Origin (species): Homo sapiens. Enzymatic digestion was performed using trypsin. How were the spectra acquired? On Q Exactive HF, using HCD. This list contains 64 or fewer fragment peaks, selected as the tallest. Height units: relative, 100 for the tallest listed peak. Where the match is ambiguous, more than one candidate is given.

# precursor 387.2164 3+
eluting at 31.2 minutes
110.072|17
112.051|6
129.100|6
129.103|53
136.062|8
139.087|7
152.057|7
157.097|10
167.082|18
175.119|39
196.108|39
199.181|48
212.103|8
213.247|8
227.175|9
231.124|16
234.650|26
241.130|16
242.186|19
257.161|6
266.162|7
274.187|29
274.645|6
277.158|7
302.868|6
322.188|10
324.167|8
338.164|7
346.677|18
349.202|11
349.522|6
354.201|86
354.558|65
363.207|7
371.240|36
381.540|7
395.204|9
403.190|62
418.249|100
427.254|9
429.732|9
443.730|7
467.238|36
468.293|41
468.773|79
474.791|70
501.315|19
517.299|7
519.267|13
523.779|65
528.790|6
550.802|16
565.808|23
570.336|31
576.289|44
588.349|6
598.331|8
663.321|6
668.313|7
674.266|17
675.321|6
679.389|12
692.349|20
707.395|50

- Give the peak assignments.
  418.249: y7-98^2, 354.201: y6-98^2, 474.791: y8-98^2, 523.779: y8^2, 354.558: precursor-98^3, 403.190: y6^2, 707.395: y6-98, 199.181: a2, 175.119: y1, 467.238: y7^2, 570.336: y5-98, 274.187: y2, 501.315: y4, 242.186: int(LK), 110.072: H immonium, 227.175: b2, 443.730: b7^2, 266.162: int(KH), 668.313: y5, 381.540: precursor-17^3, 349.522: y8^3, 257.161: y2-17

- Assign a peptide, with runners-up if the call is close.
  LLKHS(ph)NIVR, firm, 99%